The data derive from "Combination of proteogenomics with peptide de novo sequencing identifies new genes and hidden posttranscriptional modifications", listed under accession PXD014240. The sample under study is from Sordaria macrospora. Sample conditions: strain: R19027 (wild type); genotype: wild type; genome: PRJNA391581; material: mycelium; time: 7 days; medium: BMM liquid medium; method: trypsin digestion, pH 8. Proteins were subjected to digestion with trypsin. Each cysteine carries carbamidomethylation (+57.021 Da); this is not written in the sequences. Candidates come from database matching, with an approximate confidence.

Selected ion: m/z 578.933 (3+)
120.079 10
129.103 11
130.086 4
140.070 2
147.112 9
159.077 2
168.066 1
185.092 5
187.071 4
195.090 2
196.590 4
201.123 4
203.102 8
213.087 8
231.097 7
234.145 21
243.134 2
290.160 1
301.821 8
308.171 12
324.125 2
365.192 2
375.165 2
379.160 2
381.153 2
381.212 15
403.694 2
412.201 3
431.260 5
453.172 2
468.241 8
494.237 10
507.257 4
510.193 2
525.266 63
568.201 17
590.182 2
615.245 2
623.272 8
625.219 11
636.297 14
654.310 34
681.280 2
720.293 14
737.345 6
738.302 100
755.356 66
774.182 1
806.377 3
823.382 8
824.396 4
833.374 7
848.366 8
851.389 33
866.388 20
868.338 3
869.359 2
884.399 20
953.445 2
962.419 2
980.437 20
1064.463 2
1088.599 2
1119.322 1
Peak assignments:
y1 +K 147.11
y2 +S 234.15
y3 +F 381.21
y4 +S 468.24
y5 +G 525.27
y6 +E 654.31
y7 +T 755.36
y8 +E 884.40
b3 +LGH 308.17
b4 +G 365.19
b5 +E 494.24
b6 +E 623.27
b7 +D 738.30
b8 +L 851.39
b9 +E 980.44
y1-H2O 129.10
y1-NH3 130.09
y5-H2O 507.26
y6-H2O 636.30
y7-H2O 737.35
y8-H2O 866.39
b3-H2O 290.16
b7-H2O 720.29
b8-H2O 833.37
b9-H2O 962.42
internal-GE-CO 159.08
internal-GE 187.07
internal-ET-CO 203.10
internal-ET-H2O 213.09
internal-ET 231.10
internal-LE 243.13
internal-GSFS 379.16
internal-GHGE 381.15
internal-HGEE 453.17
imm F 120.08
Peptide call: LGHGEEDLETEGSFSK
How sure: firm
Lower-ranked matches: n/a
Theoretical neutral mass: 1733.7744 Da
Bond coverage: 13 of 15
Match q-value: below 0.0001
Species: Sordaria macrospora
Neutral mass: 1733.777 Da
Order taken from the database: L1-H3